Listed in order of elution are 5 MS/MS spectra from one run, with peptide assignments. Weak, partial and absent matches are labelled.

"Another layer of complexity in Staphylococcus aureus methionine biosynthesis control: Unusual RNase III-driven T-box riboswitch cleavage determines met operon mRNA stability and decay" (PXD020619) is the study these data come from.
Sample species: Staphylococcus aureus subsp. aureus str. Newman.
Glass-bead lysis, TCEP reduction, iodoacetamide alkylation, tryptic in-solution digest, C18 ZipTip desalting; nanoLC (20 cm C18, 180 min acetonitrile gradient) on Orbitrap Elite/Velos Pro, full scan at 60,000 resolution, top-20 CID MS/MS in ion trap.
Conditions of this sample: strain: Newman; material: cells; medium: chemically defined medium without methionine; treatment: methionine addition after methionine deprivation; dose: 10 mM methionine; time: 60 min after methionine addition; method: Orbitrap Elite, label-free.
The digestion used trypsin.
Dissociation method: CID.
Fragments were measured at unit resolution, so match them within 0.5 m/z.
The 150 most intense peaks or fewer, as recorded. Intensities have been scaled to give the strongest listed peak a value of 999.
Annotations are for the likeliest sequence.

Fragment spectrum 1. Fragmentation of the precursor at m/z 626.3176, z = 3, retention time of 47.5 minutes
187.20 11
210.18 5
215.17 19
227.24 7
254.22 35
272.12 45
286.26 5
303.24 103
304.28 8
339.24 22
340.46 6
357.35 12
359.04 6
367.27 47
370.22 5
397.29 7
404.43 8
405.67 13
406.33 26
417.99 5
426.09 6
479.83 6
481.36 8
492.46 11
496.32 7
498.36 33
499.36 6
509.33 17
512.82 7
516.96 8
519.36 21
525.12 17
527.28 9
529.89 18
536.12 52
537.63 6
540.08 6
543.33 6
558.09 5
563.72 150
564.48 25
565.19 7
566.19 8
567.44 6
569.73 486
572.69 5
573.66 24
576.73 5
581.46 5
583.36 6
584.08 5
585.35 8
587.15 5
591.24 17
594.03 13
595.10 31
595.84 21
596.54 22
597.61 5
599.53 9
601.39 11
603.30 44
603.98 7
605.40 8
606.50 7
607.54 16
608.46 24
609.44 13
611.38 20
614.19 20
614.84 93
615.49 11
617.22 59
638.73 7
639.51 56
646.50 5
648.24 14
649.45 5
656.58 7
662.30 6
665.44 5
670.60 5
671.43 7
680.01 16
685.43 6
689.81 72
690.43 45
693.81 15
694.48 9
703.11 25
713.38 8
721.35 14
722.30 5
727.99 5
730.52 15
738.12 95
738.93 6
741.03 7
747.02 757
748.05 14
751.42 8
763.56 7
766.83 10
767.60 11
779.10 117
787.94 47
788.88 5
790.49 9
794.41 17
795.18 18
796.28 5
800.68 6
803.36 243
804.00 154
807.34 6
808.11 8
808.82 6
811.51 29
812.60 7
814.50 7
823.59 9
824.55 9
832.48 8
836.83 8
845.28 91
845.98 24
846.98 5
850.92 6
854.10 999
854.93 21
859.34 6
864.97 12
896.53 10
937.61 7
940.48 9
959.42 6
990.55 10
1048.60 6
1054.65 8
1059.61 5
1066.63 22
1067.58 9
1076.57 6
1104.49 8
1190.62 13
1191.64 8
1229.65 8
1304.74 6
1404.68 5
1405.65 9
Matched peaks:
y2 303.24
y4 519.36
y6 811.51
y6++ 406.33
y9++ 595.84
y10++ 639.51
y11++ 689.81
y12++ 747.02
y12+++ 498.36
y13++ 803.36
y13+++ 536.12
y14++ 854.10
y14+++ 569.73
b3 272.12
b10 1066.63
b14++ 787.94
y12-H2O++ 738.12
y14-H2O+++ 563.72
b3-H2O 254.22
b4-H2O 367.27
b14-H2O++ 779.10
y14-H2O++ or y14-NH3++ 845.28
y6 iso1 812.60
b10 iso1 1067.58
Top candidate: GITINTSHIEYQ(+0.98)TDKR
Chance of being right: 98%
Formula: C80H129N23O29 | Mass error: -0.9 ppm | Cleavages seen: 9 of 15 | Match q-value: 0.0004

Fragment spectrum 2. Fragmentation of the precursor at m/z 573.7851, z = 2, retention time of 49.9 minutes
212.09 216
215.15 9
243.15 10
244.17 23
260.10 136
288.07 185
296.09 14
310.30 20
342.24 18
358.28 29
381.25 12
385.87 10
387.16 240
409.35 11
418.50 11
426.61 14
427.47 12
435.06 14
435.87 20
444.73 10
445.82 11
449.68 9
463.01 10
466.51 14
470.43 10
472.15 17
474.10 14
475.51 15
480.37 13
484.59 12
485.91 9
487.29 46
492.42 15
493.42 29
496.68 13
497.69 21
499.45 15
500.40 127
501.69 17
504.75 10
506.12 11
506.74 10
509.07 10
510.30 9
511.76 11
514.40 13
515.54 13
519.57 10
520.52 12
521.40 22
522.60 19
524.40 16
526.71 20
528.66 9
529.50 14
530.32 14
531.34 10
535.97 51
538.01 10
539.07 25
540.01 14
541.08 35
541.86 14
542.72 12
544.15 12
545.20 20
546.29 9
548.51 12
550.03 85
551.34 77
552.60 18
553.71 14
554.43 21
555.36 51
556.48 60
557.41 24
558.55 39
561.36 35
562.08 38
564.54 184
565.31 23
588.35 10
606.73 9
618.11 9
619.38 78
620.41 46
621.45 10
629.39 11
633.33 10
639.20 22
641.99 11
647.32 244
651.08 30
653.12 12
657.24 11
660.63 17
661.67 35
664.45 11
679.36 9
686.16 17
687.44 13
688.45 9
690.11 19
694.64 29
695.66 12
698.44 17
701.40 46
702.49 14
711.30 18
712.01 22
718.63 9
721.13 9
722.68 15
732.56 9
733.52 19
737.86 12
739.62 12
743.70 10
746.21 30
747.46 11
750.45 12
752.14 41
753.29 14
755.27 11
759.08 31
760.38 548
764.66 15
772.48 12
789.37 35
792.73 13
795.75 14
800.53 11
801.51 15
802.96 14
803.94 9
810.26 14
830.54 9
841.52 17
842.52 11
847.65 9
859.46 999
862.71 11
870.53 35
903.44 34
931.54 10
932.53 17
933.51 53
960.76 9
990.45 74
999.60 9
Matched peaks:
y2 244.17
y3 358.28
y4 487.29
y5 647.32
y6 760.38
y7 859.46
y8 990.45
b2 288.07
b3 387.16
b4 500.40
b6 789.37
b7 903.44
a2 260.10
p-H2O++ 564.54
Top candidate: (+57.02)-VMVIC(+57.02)ENPK
Chance of being right: 70%

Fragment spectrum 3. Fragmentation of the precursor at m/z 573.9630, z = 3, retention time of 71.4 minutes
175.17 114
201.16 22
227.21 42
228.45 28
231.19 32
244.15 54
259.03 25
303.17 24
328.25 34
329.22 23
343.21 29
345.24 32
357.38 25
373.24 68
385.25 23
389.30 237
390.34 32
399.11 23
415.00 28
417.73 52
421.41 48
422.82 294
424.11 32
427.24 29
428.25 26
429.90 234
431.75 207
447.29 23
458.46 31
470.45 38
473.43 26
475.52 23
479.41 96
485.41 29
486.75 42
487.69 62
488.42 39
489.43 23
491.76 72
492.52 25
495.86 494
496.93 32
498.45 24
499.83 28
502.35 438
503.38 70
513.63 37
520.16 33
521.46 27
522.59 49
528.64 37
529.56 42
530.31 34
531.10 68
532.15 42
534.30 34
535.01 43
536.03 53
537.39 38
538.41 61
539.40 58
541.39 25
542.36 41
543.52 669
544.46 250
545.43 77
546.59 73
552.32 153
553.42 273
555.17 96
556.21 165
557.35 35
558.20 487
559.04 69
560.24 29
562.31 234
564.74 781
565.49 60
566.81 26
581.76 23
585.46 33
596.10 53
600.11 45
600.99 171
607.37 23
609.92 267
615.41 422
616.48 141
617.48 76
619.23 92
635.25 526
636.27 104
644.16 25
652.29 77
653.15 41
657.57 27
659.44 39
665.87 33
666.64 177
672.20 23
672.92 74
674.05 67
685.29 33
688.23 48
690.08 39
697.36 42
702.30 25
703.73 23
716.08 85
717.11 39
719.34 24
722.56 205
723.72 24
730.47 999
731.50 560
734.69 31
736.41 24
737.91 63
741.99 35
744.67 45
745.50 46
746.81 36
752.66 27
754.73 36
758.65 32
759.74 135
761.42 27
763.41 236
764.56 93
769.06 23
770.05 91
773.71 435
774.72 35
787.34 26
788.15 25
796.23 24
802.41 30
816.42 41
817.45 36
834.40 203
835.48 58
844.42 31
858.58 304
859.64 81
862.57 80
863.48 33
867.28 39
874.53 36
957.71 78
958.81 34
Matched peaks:
y1 175.17
y3 389.30
y4 502.35
y5 615.41
y6 730.47
y7 858.58
y7++ 429.90
y8 957.71
y8++ 479.41
y9++ 543.52
b5 635.25
b6 763.41
b7++ 431.75
b8++ 495.86
b9++ 553.42
b10++ 609.92
b11++ 666.64
b12++ 716.08
b13++ 773.71
y12-H2O++ 722.56
b7-H2O++ 422.82
y10++ or b10-H2O++ 600.99
y3 iso1 390.34
y4 iso1 503.38
y5 iso1 616.48
b5 iso1 636.27
b6 iso1 764.56
y7 iso1 859.64
y8 iso1 958.81
Top candidate: M(+15.99)E(-18.01)NFDKVKDIIVDR
Chance of being right: 90%
Formula: C75H122N20O24S | Mass error: +0.6 ppm | Cleavages seen: 9 of 13 | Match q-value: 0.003

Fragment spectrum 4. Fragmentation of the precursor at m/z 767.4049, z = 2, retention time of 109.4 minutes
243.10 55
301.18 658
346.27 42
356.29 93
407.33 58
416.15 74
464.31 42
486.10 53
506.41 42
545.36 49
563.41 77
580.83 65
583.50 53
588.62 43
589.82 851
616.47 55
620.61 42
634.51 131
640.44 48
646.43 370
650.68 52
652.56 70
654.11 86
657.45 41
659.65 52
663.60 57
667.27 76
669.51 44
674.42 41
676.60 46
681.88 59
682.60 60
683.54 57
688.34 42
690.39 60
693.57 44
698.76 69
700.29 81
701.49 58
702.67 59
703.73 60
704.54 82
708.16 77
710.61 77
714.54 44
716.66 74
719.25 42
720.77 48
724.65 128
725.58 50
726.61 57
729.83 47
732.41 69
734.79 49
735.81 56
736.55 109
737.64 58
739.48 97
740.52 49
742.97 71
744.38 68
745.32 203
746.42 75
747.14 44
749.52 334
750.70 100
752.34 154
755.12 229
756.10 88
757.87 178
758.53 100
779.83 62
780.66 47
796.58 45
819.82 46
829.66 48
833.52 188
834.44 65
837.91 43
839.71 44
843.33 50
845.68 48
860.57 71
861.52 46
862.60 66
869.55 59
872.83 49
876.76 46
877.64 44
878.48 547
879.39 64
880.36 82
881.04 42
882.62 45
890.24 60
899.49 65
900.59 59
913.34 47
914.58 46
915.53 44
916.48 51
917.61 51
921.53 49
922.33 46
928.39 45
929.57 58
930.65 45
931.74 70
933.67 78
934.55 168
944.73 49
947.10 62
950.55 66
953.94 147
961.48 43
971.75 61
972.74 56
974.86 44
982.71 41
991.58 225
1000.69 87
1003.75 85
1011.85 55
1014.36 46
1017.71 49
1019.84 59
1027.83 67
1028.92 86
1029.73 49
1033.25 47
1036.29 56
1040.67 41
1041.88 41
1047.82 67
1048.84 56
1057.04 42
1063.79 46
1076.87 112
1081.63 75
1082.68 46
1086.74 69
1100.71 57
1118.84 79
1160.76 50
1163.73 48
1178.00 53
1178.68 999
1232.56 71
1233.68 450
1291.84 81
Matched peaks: none made
Top candidate: unknown

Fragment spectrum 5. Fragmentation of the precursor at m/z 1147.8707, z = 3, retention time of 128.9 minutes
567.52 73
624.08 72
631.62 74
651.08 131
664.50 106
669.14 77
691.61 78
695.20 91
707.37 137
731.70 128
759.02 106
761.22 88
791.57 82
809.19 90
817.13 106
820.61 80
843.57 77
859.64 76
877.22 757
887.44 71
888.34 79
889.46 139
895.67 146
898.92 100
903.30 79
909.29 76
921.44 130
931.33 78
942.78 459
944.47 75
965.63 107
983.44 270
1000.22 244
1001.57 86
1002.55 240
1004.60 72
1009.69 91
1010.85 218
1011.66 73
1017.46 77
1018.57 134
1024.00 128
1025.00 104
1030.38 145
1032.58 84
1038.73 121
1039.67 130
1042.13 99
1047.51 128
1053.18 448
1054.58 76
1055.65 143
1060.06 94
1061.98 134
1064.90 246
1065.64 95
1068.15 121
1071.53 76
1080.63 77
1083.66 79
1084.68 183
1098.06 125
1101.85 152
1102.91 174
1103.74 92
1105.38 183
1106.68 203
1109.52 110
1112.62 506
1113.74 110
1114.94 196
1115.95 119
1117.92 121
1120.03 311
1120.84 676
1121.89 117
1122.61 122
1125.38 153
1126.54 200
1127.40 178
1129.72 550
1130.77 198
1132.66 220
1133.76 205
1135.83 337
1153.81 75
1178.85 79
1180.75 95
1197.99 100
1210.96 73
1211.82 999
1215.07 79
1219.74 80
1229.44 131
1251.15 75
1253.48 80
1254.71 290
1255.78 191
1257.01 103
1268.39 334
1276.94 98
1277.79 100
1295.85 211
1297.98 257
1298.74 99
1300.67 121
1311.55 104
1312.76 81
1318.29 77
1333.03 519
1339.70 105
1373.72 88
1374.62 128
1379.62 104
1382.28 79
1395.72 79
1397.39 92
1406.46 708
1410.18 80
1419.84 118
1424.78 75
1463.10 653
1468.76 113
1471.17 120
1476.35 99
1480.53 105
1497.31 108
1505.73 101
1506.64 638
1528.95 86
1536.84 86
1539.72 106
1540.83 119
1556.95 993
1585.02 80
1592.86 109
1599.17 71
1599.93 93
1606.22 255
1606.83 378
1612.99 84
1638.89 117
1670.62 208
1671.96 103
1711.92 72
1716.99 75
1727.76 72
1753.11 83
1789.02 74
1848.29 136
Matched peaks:
y9 1229.44
y10 1300.67
y12 1528.95
y14++ 877.22
y15++ 942.78
y17++ 1064.90
y19++ 1211.82
y20++ 1268.39
y21++ 1333.03
y22++ 1406.46
y23++ 1463.10
y24++ 1506.64
y25++ 1556.95
y26++ 1606.83
y11-H2O 1395.72
b8-H2O 888.34
b9-H2O 1001.57
b12-H2O 1424.78
b13-H2O 1539.72
Top candidate: QTVTSLM(+15.99)EIMYEDMPQN(+0.98)LAEQYEIYKEK
Chance of being right: 70%
Runners-up: QTVTSLM(+15.99)EIMYEDMPQ(+0.98)NLAEQYEIYKEK (10%); QTVTSLM(+15.99)EIMYEDMPQNLAEQYEIYKEK at M+1 (5%)
A deamidated peptide is hard to tell from a heavier isotope of the unmodified one.